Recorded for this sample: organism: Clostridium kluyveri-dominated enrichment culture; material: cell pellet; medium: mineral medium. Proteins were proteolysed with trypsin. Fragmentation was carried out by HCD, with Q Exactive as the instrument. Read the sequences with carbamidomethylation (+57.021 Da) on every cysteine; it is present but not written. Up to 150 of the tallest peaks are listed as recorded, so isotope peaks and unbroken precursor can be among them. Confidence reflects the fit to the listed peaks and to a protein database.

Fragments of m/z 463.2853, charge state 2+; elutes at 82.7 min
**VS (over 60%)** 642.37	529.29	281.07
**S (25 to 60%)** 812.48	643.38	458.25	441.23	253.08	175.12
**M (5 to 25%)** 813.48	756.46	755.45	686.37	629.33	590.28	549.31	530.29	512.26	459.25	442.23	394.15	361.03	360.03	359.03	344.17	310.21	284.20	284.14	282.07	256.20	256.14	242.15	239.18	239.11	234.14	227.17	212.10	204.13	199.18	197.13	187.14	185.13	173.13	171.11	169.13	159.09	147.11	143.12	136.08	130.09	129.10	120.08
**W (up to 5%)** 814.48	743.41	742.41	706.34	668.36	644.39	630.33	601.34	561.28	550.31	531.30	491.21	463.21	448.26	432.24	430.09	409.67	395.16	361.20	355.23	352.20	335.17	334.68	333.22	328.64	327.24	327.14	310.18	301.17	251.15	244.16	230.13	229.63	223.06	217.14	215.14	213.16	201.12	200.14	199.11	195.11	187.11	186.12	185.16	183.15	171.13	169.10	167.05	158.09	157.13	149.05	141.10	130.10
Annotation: 175.12 -> y(1), 361.20 -> y(2), 458.25 -> y(3), 529.29 -> y(4), 642.37 -> y(5), 755.45 -> y(6), 812.48 -> y(7), 171.11 -> b(2), 284.20 -> b(3), 158.09 -> y(1)-NH3, 344.17 -> y(2)-NH3, 441.23 -> y(3)-NH3, 512.26 -> y(4)-NH3, 143.12 -> a(2), 256.20 -> a(3), 141.10 -> int(AP-CO), 157.13 -> int(IA-CO), 169.10 -> int(AP), 185.13 -> int(IA), 199.18 -> int(II-CO), 227.17 -> int(II), 256.14 -> int(PW-CO), 284.14 -> int(PW), 355.23 -> int(GIIA), 159.09 -> W immonium, 442.23 -> y(3)-NH3 iso1, 459.25 -> y(3) iso1, 530.29 -> y(4) iso1, 531.30 -> y(4) iso2, 643.38 -> y(5) iso1, 644.39 -> y(5) iso2, 756.46 -> y(6) iso1, 813.48 -> y(7) iso1, 814.48 -> y(7) iso2
ID: LGIIAPWR (confident)
Modified residues: none | Calculated mass: 924.5545 Da | Error: +1.6 ppm | Matched intensity: 56% | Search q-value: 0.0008 | Neutral mass: 924.556 Da